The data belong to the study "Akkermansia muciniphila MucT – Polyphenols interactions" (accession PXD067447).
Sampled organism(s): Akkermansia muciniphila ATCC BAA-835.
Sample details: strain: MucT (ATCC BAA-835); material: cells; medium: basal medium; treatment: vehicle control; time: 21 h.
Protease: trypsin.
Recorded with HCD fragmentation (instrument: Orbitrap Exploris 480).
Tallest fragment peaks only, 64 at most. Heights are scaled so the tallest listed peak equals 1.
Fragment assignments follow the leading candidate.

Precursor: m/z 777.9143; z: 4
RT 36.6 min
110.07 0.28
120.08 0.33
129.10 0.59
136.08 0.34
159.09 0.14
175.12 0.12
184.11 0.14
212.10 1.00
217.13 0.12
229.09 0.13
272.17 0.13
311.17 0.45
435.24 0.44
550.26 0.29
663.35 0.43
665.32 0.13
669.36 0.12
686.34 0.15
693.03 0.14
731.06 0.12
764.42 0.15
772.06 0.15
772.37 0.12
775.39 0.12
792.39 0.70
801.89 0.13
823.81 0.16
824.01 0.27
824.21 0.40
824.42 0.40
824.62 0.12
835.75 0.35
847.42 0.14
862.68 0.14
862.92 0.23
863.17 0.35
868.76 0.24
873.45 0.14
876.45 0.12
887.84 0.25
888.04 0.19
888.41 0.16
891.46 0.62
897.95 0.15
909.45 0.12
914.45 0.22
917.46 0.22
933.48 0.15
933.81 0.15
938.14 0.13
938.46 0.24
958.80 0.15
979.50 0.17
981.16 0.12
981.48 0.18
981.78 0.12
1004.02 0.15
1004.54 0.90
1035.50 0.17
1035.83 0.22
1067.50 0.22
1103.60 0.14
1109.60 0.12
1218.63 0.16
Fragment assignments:
imm(F) 120.08
imm(Y) 136.08
y1 175.12
a2 184.11
b2 212.10
y2 272.17
b3 311.17
y3 435.24
y4 550.26
y5 663.35
y17+++ 693.03
y6 792.39
y7-H2O 873.45
y7 891.46
y23+++ 933.48
y8 1004.54
y9 1103.60
b19++ 1109.60
y20++ 1218.63
Proposed peptide: [+26.0157]-ANVFSKPDFQKEAQKNFVLVELDYPR
Estimated probability: 0.85
Not ruled out: -
Modifications: an acetaldehyde adduct on the N-terminus | Error: +6.5 ppm | Intensity explained: 44% | Order taken from the database: A1-N2, F4-K6, P7-F9, Q10-F17